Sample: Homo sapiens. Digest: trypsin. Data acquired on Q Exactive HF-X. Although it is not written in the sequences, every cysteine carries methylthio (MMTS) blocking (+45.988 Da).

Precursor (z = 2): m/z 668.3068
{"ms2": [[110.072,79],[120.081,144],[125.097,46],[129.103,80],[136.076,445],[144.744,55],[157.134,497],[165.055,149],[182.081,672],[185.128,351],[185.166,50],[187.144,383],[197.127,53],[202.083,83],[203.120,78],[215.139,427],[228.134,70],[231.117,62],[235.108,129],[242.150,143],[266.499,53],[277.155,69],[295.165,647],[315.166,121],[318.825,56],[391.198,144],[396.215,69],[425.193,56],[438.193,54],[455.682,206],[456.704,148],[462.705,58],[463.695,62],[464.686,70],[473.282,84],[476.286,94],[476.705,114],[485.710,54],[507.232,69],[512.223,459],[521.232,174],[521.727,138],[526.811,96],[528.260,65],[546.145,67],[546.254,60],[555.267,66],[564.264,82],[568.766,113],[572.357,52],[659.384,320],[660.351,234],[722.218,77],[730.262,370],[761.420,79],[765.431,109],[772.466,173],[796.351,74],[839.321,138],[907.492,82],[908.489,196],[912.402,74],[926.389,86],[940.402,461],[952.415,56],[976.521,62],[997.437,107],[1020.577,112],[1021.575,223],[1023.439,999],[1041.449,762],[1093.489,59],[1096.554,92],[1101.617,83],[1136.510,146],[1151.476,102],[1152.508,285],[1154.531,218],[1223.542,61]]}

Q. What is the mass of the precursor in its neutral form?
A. Applying (m/z − 1.00728) × 2 yields 1334.599 Da.

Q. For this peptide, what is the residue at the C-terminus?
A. Tyrosine, symbol Y.

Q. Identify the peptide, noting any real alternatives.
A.
- ALGSDHCPITLY (confidence 99%)

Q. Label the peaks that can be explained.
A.
  110.072 immonium H
  136.076 immonium Y
  157.134 a2
  182.081 y1
  185.128 b2
  187.144 internal IT-CO
  197.127 internal IT-H2O
  215.139 internal IT
  242.150 b3
  277.155 y2-H2O
  295.165 y2
  396.215 y3
  512.223 b10-H2O++
  521.232 b10++
  568.766 b11-H2O++
  730.262 b7
  912.402 a9
  940.402 b9
  1023.439 b10-H2O
  1041.449 b10
  1151.476 y10
  1154.531 b11

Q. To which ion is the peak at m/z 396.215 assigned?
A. Ion: y3. m/z: 396.215. Corresponds to the last 3 residues (TLY), charge 1+.

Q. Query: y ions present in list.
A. y1, y2, y3 and y10.